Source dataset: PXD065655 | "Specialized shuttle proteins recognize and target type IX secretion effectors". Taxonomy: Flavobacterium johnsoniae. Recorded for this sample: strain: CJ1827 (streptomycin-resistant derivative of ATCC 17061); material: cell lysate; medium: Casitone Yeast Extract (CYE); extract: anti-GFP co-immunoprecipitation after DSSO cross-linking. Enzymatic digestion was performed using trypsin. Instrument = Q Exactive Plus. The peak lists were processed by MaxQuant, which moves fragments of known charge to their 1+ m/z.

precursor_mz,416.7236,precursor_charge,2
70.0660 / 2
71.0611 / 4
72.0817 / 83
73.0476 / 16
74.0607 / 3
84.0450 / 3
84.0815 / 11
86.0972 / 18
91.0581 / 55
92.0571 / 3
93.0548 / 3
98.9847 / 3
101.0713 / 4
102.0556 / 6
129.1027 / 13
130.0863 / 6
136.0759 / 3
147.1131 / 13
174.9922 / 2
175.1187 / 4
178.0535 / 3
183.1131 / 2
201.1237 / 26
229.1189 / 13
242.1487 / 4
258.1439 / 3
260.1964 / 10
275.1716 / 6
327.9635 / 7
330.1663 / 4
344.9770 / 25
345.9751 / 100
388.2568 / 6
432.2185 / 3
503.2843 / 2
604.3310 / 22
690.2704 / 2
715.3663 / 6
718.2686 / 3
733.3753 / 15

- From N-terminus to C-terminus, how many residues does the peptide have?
  7 residues long.

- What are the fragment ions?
  72.0817 = immonium V, 201.1237 = a2+, 604.3310 = y5+, 86.0972 = immonium L/I, 733.3753 = y6+, 129.1027 = y1-H2O+, 147.1131 = y1+, 229.1189 = b2+, 84.0815 = immonium K-NH3, 388.2568 = y3+, 102.0556 = immonium E, 715.3663 = y6-H2O+, 275.1716 = y2+, 130.0863 = y1-NH3+, 242.1487 = int(LQ), 101.0713 = immonium Q, 330.1663 = b3+, 258.1439 = y2-NH3+, 74.0607 = immonium T, 84.0450 = immonium E-H2O, 503.2843 = y4+

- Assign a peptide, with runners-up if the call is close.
  VETDLQK, 99%

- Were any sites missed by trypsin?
  No missed cleavages.